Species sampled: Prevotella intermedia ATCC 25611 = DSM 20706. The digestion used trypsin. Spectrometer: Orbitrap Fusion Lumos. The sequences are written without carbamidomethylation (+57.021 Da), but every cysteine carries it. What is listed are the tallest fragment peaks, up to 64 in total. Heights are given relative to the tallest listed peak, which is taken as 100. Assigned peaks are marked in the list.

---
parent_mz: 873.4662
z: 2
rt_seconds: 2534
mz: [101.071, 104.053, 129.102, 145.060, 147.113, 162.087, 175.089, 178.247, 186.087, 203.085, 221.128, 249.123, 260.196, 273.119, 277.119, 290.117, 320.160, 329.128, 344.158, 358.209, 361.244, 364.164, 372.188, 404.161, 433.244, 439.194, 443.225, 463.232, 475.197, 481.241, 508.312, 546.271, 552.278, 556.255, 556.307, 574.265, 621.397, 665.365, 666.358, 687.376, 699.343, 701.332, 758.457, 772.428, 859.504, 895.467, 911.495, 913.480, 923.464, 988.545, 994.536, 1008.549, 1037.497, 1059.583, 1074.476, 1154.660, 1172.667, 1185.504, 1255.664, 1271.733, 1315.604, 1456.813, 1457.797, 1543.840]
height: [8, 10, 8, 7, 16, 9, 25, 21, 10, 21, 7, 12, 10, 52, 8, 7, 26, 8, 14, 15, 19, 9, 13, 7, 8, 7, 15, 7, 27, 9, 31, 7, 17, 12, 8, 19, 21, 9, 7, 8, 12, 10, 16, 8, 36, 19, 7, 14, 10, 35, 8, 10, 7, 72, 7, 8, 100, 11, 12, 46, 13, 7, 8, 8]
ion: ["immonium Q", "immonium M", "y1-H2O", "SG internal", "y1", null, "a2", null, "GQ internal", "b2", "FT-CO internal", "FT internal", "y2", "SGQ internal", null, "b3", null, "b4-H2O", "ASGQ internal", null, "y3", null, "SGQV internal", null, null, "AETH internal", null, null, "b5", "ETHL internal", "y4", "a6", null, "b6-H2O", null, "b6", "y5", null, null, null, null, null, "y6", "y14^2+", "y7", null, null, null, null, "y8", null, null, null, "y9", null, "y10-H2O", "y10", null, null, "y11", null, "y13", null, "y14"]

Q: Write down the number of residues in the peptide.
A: 16 amino acid residues.

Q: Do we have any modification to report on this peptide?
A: No modifications to list.

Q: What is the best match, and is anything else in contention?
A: MASGQVLAETHLFTIK (almost certain)

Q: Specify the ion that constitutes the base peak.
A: m/z 1172.667: y10, the last 10 residues (LAETHLFTIK), charge 1+.

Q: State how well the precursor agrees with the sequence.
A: With a calculated m/z of 873.4664, the error comes to -0.2 ppm.

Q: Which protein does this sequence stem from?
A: Transglutaminase (CTI18_08660, A0A2G8ID53), residues 638 to 653 (shared; other genes: 13).